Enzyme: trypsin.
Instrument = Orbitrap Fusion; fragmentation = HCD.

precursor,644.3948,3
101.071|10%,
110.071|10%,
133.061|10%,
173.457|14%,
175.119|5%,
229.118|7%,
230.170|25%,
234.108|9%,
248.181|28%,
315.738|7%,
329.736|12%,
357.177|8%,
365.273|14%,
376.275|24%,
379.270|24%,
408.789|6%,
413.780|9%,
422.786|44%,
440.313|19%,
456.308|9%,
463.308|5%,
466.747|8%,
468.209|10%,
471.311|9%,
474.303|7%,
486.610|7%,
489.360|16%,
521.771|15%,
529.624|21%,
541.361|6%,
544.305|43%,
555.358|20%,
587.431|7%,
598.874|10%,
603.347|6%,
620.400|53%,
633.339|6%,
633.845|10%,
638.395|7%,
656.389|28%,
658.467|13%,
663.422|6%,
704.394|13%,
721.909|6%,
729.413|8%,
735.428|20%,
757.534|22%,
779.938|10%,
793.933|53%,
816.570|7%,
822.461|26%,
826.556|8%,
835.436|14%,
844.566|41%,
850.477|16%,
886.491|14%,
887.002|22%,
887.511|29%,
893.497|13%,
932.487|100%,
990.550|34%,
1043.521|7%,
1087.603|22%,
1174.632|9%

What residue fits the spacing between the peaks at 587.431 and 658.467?
Observed 71.036, residue mass 71.037, matched to alanine (A).

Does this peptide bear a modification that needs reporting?
Yes. Present: a TMT 6/10/11-plex tag on the N-terminus, a TMT 6/10/11-plex tag on K1, deamidation on N9 and a TMT 6/10/11-plex tag on K12.

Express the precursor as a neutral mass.
1930.163 Da, obtained as 3 × (m/z − 1.00728).

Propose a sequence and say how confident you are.
[+229.1629]-K[+229.1629]AVSPPASN[+0.9840]MLK[+229.1629]
Confidence in the match: 99%

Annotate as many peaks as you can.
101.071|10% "?",
110.071|10% "?",
133.061|10% "?",
173.457|14% "?",
175.119|5% "?",
229.118|7% "?",
230.170|25% "tag ion",
234.108|9% "?",
248.181|28% "?",
315.738|7% "?",
329.736|12% "b2++",
357.177|8% "?",
365.273|14% "?",
376.275|24% "y1+",
379.270|24% "b3++",
408.789|6% "?",
413.780|9% "b4-H2O++",
422.786|44% "b4++",
440.313|19% "?",
456.308|9% "?",
463.308|5% "?",
466.747|8% "?",
468.209|10% "internal-PPASN[+0.9840]",
471.311|9% "b5++",
474.303|7% "?",
486.610|7% "?",
489.360|16% "y2+",
521.771|15% "?",
529.624|21% "?",
541.361|6% "?",
544.305|43% "y8++",
555.358|20% "b7++",
587.431|7% "b1+",
598.874|10% "b8++",
603.347|6% "?",
620.400|53% "y3+",
633.339|6% "?",
633.845|10% "?",
638.395|7% "?",
656.389|28% "b9++",
658.467|13% "b2+",
663.422|6% "?",
704.394|13% "?",
721.909|6% "b10++",
729.413|8% "?",
735.428|20% "y4+",
757.534|22% "b3+",
779.938|10% "?",
793.933|53% "?",
816.570|7% "a4+",
822.461|26% "y5+",
826.556|8% "b4-H2O+",
835.436|14% "?",
844.566|41% "b4+",
850.477|16% "?",
886.491|14% "?",
887.002|22% "?",
887.511|29% "?",
893.497|13% "y6+",
932.487|100% "?",
990.550|34% "y7+",
1043.521|7% "?",
1087.603|22% "y8+",
1174.632|9% "y9+"